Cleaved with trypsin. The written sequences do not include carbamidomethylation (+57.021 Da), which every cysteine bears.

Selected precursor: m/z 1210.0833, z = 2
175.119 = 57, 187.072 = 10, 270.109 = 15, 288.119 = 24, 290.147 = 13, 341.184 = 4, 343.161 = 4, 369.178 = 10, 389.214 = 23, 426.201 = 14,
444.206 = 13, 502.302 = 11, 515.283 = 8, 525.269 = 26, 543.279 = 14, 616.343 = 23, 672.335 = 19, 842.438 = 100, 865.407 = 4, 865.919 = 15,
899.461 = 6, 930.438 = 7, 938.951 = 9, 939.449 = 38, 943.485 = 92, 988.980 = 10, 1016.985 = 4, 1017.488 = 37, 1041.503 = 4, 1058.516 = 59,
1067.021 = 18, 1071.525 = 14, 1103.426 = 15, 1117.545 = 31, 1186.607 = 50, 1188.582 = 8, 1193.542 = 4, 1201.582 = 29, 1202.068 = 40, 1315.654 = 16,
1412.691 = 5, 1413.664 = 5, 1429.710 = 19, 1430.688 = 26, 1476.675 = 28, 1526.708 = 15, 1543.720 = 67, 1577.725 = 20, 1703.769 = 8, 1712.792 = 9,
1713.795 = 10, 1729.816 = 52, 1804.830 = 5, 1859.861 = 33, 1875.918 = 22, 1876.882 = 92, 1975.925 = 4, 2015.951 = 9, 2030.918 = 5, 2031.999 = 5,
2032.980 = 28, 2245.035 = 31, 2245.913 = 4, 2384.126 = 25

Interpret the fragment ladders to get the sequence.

For the precursor at m/z 1210.0833 in charge state 2+, the neutral mass is 2418.152 Da.

y ladder from the C-terminus, baseline water + proton = 19.018:
y1 175.119: +156.101 = R
y2 290.147: +115.028 = D
y3 389.214: +99.067 = V
y4 502.302: +113.088 = L/I
y5 616.343: +114.041 = N
y7 842.438: +226.095 = a gap, perhaps E + P
y8 943.485: +101.047 = T
y9 1058.516: +115.031 = D
y10 1186.607: +128.091 = K
y11 1315.654: +129.047 = E
y12 1429.710: +114.056 = N
y14 1729.816: +300.106 = a gap, perhaps H + Y, or N + W
y15 1876.882: +147.066 = F
y? 2032.980: +156.098 = a gap, perhaps R, or G + V
How far from the last y ion to MH+? 386.18 = residues not identified by this step

b series (read from the N-terminus; start 1.007, a proton):
b? 187.072: +186.065 = a gap, perhaps W, or A + D, or E + G
b? 288.119: +101.047 = T
b? 444.206: +156.087 = a gap, perhaps R, or G + V
b? 543.279: +99.073 = V
b? 1476.675: +933.396 = residues not identified by this step
b? 1577.725: +101.050 = T
b? 2245.035: +667.310 = residues not identified by this step
Taking water and the last b ion from MH+ leaves 156.11 = R

Given the precursor mass, the b ion at 288.119 and the y ion at 2032.980 break bonds that are 99.07 apart: V
Given the precursor mass, the b ion at 444.206 and the y ion at 2032.980 break bonds that are 57.02 apart: G

The steps fix [186.065 Da]TVGVF[300.106 Da]NEKDT[226.095 Da]NLVDR, where a mass stands for residues that they leave open. L stands for leucine or isoleucine, which have the same mass.

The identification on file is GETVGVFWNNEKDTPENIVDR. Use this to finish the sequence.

GE weighs 186.064, for the gap of 186.065.
WN weighs 300.122, for the gap of 300.106.
PE weighs 226.095, for the gap of 226.095.
Total: 2418.145 Da calculated, 2418.152 Da from the precursor.

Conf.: very high
Ions assigned:
- 175.119: y1
- 187.072: b2
- 270.109: b3-18
- 288.119: b3
- 290.147: y2
- 369.178: b4-18
- 389.214: y3
- 426.201: b5-18
- 444.206: b5
- 502.302: y4
- 515.283: a6
- 525.269: b6-18
- 543.279: b6
- 616.343: y5
- 672.335: b7-18
- 842.438: y7
- 865.407: y14^2
- 930.438: y15-17^2
- 938.951: y15^2
- 943.485: y8
- 1016.985: y17^2
- 1041.503: y9-17
- 1058.516: y9
- 1186.607: y10
- 1201.582: p-17^2
- 1315.654: y11
- 1429.710: y12
- 1476.675: b13
- 1526.708: y13-17
- 1543.720: y13
- 1577.725: b14
- 1712.792: y14-17
- 1713.795: y14-17 13C
- 1729.816: y14
- 1859.861: y15-17
- 1876.882: y15
- 1975.925: y16
- 2015.951: y17-17
- 2030.918: b18
- 2032.980: y17
- 2245.035: b20